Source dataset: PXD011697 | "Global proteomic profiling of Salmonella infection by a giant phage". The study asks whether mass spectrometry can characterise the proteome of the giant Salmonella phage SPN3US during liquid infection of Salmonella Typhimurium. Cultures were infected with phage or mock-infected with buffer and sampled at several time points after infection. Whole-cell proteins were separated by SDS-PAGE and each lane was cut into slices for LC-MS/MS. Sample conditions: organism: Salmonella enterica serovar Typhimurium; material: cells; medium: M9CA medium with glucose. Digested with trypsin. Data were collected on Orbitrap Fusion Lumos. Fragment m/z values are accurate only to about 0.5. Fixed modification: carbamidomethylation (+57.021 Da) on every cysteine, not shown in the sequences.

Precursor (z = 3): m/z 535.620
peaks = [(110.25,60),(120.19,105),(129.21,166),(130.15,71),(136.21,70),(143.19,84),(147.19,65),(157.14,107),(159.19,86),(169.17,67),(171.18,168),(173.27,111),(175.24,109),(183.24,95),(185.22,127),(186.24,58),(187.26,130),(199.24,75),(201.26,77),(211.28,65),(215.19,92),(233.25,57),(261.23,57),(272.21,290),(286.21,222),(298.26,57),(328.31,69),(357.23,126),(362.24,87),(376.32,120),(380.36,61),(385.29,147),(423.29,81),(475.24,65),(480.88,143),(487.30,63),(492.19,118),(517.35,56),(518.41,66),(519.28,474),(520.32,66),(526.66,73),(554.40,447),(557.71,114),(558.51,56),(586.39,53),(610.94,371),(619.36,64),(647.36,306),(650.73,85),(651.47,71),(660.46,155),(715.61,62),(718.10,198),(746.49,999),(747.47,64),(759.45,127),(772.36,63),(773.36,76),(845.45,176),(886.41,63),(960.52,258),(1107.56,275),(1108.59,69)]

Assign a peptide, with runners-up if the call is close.
IGDVIFDVVKPCSR
Reliability: secure, 99%

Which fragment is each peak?
imm(F): 120.19
a2: 143.19
y1-H2O: 157.14
b2: 171.18
y1: 175.24
b3: 286.21
a4: 357.23
b4: 385.29
y7++: 423.29
y8++: 480.88
y4: 519.28
y4 13C: 520.32
y9++: 554.40
y10++: 610.94
y5: 647.36
y11-H2O++: 651.47
y11++: 660.46
y12++: 718.10
y6: 746.49
y6 13C: 747.47
y7: 845.45
y8: 960.52
y9: 1107.56
y9 13C: 1108.59

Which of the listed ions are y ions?
y1, y4, y5, y6, y7, y8, y9, y10, y11 and y12.

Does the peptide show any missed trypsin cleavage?
Missed sites: 0.

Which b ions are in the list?
b2, b3 and b4.

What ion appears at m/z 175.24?
At m/z 175.24 the ion is y1, which denotes the last residue (R), charge 1+.